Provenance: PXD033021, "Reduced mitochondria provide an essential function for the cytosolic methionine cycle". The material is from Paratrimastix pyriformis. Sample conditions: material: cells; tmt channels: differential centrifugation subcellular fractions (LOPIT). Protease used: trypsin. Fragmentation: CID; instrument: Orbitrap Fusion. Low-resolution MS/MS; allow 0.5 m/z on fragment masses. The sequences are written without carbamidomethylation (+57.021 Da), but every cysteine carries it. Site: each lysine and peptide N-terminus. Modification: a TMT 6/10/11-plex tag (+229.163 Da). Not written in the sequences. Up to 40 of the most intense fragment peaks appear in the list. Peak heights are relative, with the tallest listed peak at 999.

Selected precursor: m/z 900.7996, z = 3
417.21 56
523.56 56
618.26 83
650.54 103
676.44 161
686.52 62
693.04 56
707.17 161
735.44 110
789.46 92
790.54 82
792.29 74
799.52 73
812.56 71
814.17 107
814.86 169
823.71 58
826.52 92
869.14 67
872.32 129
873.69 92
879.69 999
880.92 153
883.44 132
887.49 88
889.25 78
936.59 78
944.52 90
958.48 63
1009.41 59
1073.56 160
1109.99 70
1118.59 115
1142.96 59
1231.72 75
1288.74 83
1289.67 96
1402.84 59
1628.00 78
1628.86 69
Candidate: AFVEIM[+15.9949]HPELGLCAGQWVEIR
Reliability: 99%
PTMs: oxidation on M6 | Theoretical neutral mass: 2699.3767 Da | Measured neutral mass: 2699.377 Da | Order not fixed by the main ion series: A1-E4, P8-E9, G15-V18, E19-R21
Assigned peaks:
y3: 417.21
b9^2: 650.54
b4: 676.44
b10^2: 707.17
b11^2: 735.44
b5: 789.46
b12^2: 792.29
y6-H2O: 812.56
y14^2: 814.86
b13^2: 872.32
y15^2: 883.44
y7: 887.49
b6: 936.59
y8: 958.48
b7: 1073.56
y9: 1118.59
b18^2: 1142.96
y10: 1231.72
y11: 1288.74
y14: 1628.00
y14 13C: 1628.86